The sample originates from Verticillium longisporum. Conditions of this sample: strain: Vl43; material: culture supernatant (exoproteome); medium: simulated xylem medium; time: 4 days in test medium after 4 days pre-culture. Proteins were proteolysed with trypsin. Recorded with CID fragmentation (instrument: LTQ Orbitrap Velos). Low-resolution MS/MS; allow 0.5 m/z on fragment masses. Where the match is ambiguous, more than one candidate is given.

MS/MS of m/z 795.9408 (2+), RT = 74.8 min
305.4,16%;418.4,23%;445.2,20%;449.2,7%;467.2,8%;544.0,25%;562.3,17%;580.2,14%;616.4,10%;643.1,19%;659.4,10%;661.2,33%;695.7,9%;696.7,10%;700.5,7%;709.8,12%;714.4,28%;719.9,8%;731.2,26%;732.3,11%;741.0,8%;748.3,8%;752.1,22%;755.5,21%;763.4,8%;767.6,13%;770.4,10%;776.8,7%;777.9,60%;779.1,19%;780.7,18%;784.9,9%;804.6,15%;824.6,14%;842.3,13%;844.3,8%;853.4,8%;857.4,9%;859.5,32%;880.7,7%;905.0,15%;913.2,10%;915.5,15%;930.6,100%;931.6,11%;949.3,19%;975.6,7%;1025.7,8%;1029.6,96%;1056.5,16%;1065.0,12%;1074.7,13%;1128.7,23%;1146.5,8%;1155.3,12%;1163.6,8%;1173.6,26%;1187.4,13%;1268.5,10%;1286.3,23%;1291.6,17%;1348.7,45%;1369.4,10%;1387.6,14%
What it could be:
* EIGYVVAQDVVLTGK [very high]
Molecular formula: C72H119N17O23
Precursor mass error: +0.4 ppm
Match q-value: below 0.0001
Precursor neutral mass: 1589.867 Da
Residues whose order the peaks leave open: E1-I2, Q8-D9, G14-K15
Annotation: 305.4 = y(3)+ | 418.4 = y(4)+ | 445.2 = b(4)-H2O+ | 562.3 = b(5)+ | 616.4 = y(6)+ | 661.2 = b(6)+ | 714.4 = b(7)-H2O+ or y(7)-NH3+ | 859.5 = y(8)+ | 930.6 = y(9)+ | 931.6 = y(9)+ isotope | 975.6 = b(9)+ | 1029.6 = y(10)+ | 1056.5 = b(10)-H2O+ | 1074.7 = b(10)+ | 1128.7 = y(11)+ | 1173.6 = b(11)+ | 1291.6 = y(12)+ | 1348.7 = y(13)+ | 1387.6 = b(13)+